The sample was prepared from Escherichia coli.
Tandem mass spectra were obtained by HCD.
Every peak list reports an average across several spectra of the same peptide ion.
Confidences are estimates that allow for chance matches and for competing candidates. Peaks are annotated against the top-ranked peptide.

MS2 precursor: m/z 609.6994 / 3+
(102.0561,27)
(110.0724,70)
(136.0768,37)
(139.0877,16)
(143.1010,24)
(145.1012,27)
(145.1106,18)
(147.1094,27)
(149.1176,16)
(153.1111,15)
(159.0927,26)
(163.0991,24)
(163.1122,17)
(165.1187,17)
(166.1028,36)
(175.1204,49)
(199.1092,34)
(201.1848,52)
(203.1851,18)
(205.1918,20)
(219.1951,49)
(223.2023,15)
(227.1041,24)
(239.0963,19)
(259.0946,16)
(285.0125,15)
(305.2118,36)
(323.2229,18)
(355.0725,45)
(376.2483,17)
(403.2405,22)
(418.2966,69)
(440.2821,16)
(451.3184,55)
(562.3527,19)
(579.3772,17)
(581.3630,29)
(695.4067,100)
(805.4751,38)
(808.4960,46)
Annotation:
y1 +K[+304.2054]	451.32
y2 +Q	579.38
y4 +PE	805.48
y4++	403.24
b1 +[+304.2054]-I	418.30
b2 +Y	581.36
b3 +N	695.41
b4 +I	808.50
y2-NH3	562.35
Imm-E	102.06
Imm-Y	136.08
whole tag	305.21
Sequence: [+304.2054]-IYNILTPEQK[+304.2054] (high)
Modified residues: an iTRAQ 8-plex tag on the N-terminus and an iTRAQ 8-plex tag on K10; Formula: C70[13C]14H139N19[15N]2O23; Monoisotopic mass: 1826.0763 Da; Source protein: Periplasmic chaperone Spy (spy, P77754); Residues: 126-135; Protein's organism: Escherichia coli